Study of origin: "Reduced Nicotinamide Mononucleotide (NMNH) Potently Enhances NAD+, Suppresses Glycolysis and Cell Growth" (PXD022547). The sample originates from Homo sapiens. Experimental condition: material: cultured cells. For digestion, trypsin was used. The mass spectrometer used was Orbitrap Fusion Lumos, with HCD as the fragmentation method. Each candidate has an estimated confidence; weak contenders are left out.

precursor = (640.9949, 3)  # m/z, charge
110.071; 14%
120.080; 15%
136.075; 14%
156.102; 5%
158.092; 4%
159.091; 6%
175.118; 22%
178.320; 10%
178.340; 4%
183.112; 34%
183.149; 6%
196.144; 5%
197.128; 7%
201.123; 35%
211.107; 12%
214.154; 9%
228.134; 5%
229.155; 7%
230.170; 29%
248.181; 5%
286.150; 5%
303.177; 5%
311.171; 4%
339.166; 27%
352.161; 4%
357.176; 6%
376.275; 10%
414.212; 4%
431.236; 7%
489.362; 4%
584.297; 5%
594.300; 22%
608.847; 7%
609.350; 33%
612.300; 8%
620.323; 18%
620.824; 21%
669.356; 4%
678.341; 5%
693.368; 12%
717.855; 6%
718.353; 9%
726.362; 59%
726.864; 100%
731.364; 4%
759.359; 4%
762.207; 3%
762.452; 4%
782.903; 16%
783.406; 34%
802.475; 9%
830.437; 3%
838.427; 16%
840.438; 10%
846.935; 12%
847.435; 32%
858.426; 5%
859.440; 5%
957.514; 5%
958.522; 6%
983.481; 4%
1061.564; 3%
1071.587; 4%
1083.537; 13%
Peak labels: 175.118 -> y1, 303.177 -> y2, 431.236 -> y3, 594.300 -> y4, 693.368 -> y5, 840.438 -> y6, 1083.537 -> y8, 620.323 -> y9++, 726.362 -> y11++, 782.903 -> y12++, 846.935 -> y13++, 357.176 -> b3, 158.092 -> y1-NH3, 286.150 -> y2-NH3, 414.212 -> y3-NH3, 717.855 -> y11-NH3++, 211.107 -> b2-H2O, 339.166 -> b3-H2O, 201.123 -> a2, 228.134 -> internal VQ, 759.359 -> internal PDRGWF, 120.080 -> Imm-F, 136.075 -> Imm-Y, 159.091 -> Imm-W, 620.824 -> y9++ isotope, 718.353 -> y11-NH3++ isotope, 726.864 -> y11++ isotope
Putative peptide: EVQLPDRGWFVYQQR (confidence 99%)
PTMs: none | Elemental formula: C88H129N25O24 | Precursor error: -0.7 ppm | Matched intensity: 57% | Backbone bonds with an ion: 11 of 14 | Source protein: Insulin-degrading enzyme (IDE, P14735) | Protein positions: 768-782